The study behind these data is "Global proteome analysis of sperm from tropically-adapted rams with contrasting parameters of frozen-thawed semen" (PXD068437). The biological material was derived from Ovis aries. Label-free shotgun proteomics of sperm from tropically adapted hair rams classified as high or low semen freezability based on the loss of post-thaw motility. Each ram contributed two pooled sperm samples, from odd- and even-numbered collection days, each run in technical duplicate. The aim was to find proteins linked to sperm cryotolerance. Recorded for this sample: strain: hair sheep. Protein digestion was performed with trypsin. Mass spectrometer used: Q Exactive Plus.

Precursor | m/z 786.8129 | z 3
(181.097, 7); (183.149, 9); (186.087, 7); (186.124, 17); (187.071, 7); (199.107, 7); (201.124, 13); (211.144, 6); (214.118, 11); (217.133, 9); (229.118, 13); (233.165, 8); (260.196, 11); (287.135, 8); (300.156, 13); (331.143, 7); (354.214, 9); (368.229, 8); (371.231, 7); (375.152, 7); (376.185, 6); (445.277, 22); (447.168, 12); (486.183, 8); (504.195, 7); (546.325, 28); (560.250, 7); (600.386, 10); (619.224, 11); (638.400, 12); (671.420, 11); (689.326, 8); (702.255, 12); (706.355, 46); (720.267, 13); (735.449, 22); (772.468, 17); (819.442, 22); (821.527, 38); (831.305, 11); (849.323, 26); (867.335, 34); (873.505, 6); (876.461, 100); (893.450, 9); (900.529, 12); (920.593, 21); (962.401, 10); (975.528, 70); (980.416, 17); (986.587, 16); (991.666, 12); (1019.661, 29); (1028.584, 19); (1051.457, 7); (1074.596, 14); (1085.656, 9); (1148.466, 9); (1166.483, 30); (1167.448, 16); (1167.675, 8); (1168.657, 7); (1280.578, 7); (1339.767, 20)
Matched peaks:
y(6) 600.39
y(7) 671.42
y(8) 772.47
y(9) 900.53
y(10) 1028.58
y(13) 1339.77
b(7) 821.53
b(8) 920.59
b(9) 1019.66
a(9) 991.67
Possible sequences:
- LRPLLLDVVPTIQQTAALALGR	high, 90%
Formula: C107H188N30O29 | Matched intensity: 19% | Specificity: one end was not made by the enzyme | Stretches of unproven order: L1-D7, P10-I12, A17-R22